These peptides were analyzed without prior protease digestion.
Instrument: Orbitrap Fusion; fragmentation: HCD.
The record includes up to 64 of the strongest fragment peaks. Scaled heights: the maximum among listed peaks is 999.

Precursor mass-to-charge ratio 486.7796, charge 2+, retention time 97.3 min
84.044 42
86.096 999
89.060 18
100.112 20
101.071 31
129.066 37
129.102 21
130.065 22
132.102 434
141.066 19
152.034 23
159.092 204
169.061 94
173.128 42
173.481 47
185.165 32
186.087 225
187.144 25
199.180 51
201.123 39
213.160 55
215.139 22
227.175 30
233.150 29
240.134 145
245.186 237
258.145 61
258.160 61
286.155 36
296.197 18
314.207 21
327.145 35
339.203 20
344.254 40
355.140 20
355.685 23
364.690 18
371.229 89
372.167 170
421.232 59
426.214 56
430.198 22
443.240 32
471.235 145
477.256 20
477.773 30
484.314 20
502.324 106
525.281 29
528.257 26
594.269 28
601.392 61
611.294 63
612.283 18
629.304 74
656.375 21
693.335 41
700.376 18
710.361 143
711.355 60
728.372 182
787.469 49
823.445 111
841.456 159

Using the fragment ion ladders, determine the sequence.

Neutral mass 971.545 Da (precursor m/z 486.7796, 2+).

y ions read from the C-terminal end; the starting point is water plus a proton (19.018):
y1 132.102: +113.084 = L/I
y2 245.186: +113.084 = L/I
y3 344.254: +99.068 = V
y5 502.324: +158.070 = a mass that would fit A + S, or G + T
y6 601.392: +99.068 = V
y7 787.469: +186.077 = W
Between the last y ion and the whole peptide (MH+): 185.08 = a mass that would fit A + N, or G + Q

Take a proton (1.007) as the start and read the b series from the N-terminus:
b2 186.087: +185.080 = a mass that would fit A + N, or G + Q
b3 372.167: +186.080 = W
b4 471.235: +99.068 = V
b5 528.257: +57.022 = G
b6 629.304: +101.047 = T
b7 728.372: +99.068 = V
b8 841.456: +113.084 = L/I
From the final b ion to the whole peptide (MH+ minus water): 113.09 = L/I

Reading, N- to C-terminus: (185.080 Da)WVGTVLL (unresolved stretches are given as masses). I and L are not distinguished.

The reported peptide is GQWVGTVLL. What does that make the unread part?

Gap 185.080 -> GQ (185.080)
Calculated mass 971.544 Da; observed 971.545 Da.

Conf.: 99%
Assigned peaks: 84.04 Imm-Q-NH3; 86.10 Imm-L/I; 101.07 Imm-Q; 132.10 y1; 159.09 Imm-W; 169.06 b2-NH3; 173.13 internal TV-CO; 185.17 internal VL-CO; 186.09 b2; 201.12 internal TV; 213.16 internal VL; 227.18 y2-H2O; 240.13 internal VGT-H2O; 245.19 y2; 258.15 internal VGT; 258.16 internal WV-CO; 286.16 internal WV; 296.20 internal TVL-H2O; 314.21 internal TVL; 344.25 y3; 355.14 b3-NH3; 371.23 internal GTVL; 372.17 b3; 443.24 a4; 471.24 b4; 477.77 parent-H2O²⁺; 484.31 y5-H2O; 502.32 y5; 528.26 b5; 601.39 y6; 611.29 b6-H2O; 612.28 b6-NH3; 629.30 b6; 700.38 a7; 710.36 b7-H2O; 728.37 b7; 787.47 y7; 823.45 b8-H2O; 841.46 b8